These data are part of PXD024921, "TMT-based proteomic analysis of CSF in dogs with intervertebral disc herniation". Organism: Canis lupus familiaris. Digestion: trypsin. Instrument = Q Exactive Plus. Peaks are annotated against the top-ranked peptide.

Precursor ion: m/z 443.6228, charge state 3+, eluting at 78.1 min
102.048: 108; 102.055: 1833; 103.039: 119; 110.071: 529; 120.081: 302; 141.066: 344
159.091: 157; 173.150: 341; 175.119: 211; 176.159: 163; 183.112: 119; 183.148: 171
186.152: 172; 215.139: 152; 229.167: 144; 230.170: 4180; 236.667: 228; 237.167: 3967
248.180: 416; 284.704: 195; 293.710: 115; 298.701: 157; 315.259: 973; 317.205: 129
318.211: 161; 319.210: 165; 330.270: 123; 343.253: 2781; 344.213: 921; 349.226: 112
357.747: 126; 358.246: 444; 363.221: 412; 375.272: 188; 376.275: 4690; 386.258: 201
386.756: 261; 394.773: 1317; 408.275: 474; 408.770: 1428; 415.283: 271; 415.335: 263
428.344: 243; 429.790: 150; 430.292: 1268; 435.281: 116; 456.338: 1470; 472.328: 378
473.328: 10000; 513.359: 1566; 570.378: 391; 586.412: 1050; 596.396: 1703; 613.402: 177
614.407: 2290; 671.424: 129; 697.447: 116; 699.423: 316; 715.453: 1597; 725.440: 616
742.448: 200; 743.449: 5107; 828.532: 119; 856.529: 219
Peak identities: 102.055 is imm(E), 230.170 is tag ion, 237.167 is y2²⁺, 293.710 is y3²⁺, 315.259 is a1, 343.253 is b1, 349.226 is y4-H2O²⁺, 376.275 is y1, 428.344 is a2, 456.338 is b2, 473.328 is y2, 513.359 is b3, 586.412 is y3, 596.396 is b4-H2O, 614.407 is b4, 697.447 is y4-H2O, 715.453 is y4, 725.440 is b5-H2O, 743.449 is b5, 828.532 is a6, 856.529 is b6
Potential peptides:
1) [TMT6plex]-LLGTELPK[TMT6plex] | 99%
Formula: C56[13C]8H111N11[15N]2O16 | Mass error: -1.1 ppm | Matched intensity: 76% | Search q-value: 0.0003 | Observed mass: 1327.847 Da | Stretches of unproven order: none